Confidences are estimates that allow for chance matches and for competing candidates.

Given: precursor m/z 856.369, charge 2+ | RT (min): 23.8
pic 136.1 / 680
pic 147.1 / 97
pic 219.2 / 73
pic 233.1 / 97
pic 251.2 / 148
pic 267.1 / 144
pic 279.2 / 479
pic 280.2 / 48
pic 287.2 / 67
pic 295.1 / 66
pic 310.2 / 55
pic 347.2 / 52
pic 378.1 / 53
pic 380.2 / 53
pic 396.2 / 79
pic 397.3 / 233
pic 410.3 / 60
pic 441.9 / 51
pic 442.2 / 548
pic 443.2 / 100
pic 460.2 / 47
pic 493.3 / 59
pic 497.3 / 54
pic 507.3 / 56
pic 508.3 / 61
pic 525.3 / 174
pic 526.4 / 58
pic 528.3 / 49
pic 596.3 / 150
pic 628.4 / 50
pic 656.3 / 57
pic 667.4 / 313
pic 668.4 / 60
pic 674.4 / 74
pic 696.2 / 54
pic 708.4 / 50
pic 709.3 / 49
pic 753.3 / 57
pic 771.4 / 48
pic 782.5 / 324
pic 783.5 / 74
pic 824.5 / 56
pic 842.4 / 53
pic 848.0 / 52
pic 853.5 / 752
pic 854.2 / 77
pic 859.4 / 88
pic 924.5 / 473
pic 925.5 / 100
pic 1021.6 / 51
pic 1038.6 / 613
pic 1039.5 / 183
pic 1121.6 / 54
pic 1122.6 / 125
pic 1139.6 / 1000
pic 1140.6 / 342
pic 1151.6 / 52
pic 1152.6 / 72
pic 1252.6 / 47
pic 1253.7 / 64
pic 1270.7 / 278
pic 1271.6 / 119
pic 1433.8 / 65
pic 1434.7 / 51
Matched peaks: 147.1: y1 +K | 310.2: y2 +Y | 397.3: y3 +S | 525.3: y4 +Q | 596.3: y5 +A | 667.4: y6 +A | 782.5: y7 +D | 853.5: y8 +A | 924.5: y9 +A | 1038.6: y10 +N | 1139.6: y11 +T | 1270.7: y12 +M | 1433.8: y13 +Y | 279.2: b2 +YD | 442.2: b3 +Y | 674.4: b5 +MT | 859.4: b7 +NA | 380.2: y3-NH3 | 507.3: y4-H2O | 508.3: y4-NH3 | 1021.6: y10-NH3 | 1121.6: y11-H2O | 1122.6: y11-NH3 | 1252.6: y12-H2O | 1253.7: y12-NH3 | 656.3: b5-H2O | 771.4: b6-NH3 | 842.4: b7-NH3 | 251.2: a2 | 443.2: b3 iso1 | 526.4: y4 iso1 | 668.4: y6 iso1 | 783.5: y7 iso1 | 925.5: y9 iso1 | 1039.5: y10 iso1 | 1140.6: y11 iso1 | 1271.6: y12 iso1 | 1434.7: y13 iso1
Peptide: YDYMTNAADAAQSYK
Estimated confidence: 99%
Calculated monoisotopic mass: 1710.7196 Da | Share of listed intensity explained: 77% | Backbone bonds with an ion: 13 of 14 | Taxon: Nitrosopumilus maritimus | Order not shown by the fragments: Y1-D2

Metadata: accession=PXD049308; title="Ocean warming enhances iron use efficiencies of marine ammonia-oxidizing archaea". The sample was obtained from Nitrosopumilus maritimus SCM1. Recorded for this sample: strain: SCM1; material: whole cells; medium: trace metal clean medium with 1 mM ammonia. The proteins underwent trypsin digestion. The experiment used Orbitrap Fusion as its mass spectrometer. Fragments were measured at unit resolution, so match them within 0.5 m/z.